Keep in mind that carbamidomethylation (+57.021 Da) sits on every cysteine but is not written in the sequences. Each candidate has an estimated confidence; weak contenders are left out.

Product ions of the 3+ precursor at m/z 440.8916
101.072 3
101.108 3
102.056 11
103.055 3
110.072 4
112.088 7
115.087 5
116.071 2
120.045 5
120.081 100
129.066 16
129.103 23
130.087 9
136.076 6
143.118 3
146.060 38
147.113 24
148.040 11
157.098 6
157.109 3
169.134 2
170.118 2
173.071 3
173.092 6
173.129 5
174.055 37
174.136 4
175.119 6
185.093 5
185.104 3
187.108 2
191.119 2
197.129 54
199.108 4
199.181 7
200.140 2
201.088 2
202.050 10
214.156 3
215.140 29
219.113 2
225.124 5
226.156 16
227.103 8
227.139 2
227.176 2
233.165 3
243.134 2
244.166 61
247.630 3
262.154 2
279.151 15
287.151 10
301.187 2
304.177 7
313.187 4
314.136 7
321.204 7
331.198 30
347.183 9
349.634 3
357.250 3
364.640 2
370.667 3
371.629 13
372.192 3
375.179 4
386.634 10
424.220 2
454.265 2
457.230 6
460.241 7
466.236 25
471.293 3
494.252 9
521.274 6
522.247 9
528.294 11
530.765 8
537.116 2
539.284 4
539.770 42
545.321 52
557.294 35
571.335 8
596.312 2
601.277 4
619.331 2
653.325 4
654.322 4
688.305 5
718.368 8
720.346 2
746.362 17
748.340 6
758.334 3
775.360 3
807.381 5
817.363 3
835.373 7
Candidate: EIFRW(+31.99)PESPK
Match confidence: high, 90%
Could also be: none in contention
Modified residues: dioxidation on W5 | Elemental formula: C61H89N15O18
Fragment ions: {"101.11": "Imm-K", "102.06": "a1", "112.09": "Imm-R-NH3", "120.08": "Imm-F", "129.10": "y1-H2O", "130.09": "y1-NH3", "147.11": "y1", "157.10": "y3-H2O 2+", "185.09": "int SP", "199.11": "int PE-CO", "215.14": "a2", "225.12": "b2-H2O", "226.16": "y2-H2O", "227.10": "int PE", "227.14": "y2-NH3", "243.13": "b2", "244.17": "y2", "279.15": "y5 2+", "304.18": "int FR", "313.19": "y3-H2O", "314.14": "int PES", "331.20": "y3", "347.18": "int RW(+31.99)-CO", "372.19": "b3-H2O", "375.18": "int RW(+31.99)", "457.23": "y7-H2O 2+", "460.24": "y4", "466.24": "y7 2+", "522.25": "int FRW(+31.99)", "528.29": "b4-H2O", "530.77": "y8-H2O 2+", "539.28": "y5-H2O", "539.77": "y8 2+", "557.29": "y5", "596.31": "y9 2+", "601.28": "int RW(+31.99)PE", "746.36": "b5-H2O", "758.33": "y6-NH3", "775.36": "y6"}

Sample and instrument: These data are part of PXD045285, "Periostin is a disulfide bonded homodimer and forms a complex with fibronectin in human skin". The analysed material came from Homo sapiens. Sample conditions: material: skin; fraction: lower gel band. Digestion: trypsin. The spectra come from Orbitrap Eclipse, and fragmentation was by HCD.